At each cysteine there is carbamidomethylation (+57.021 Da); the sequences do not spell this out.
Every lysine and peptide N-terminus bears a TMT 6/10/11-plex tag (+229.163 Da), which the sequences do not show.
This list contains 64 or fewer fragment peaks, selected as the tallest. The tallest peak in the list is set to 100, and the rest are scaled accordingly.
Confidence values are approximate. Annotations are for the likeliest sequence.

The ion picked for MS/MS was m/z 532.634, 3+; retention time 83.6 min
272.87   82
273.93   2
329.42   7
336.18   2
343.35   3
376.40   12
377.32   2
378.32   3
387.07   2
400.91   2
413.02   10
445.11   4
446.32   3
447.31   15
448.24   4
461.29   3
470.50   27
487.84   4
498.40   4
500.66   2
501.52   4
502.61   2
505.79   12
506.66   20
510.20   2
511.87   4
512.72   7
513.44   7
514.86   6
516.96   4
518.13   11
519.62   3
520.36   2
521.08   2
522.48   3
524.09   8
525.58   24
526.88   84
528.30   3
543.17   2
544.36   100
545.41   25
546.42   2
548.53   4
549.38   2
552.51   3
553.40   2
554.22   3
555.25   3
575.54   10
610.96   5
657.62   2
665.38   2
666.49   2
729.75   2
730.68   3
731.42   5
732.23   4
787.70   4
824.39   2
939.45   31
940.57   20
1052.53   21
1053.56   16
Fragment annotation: 376.40 (y1 +K), 447.31 (y2 +A), 544.36 (y3 +P), 272.87 (y3++), 343.35 (b1 +I), 824.39 (b5), 413.02 (b5++), 939.45 (b6 +D), 470.50 (b6++), 1052.53 (b7 +L), 575.54 (b8++ +P), 610.96 (b9++ +A), 377.32 (y1 M+1), 448.24 (y2 M+1), 545.41 (y3 M+1), 940.57 (b6 M+1), 1053.56 (b7 M+1)
Candidate sequences:
  ITCGYDLPAK, probability 99%
Mods: only the fixed ones
Monoisotopic mass: 1594.8795 Da
Matched intensity: 57%
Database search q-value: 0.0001
Observed mass: 1594.880 Da
Residues the ladder does not order: T2-Y5

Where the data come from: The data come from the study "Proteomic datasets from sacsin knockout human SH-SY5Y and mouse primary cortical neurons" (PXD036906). The origin of the sample is Mus musculus. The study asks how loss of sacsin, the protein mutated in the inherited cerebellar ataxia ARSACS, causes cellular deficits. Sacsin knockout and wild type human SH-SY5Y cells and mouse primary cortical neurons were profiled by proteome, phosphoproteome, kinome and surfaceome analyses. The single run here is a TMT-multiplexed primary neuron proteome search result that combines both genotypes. The proteins were cleaved with trypsin. Fragmented by CID. Fragments were measured at unit resolution, so match them within 0.5 m/z.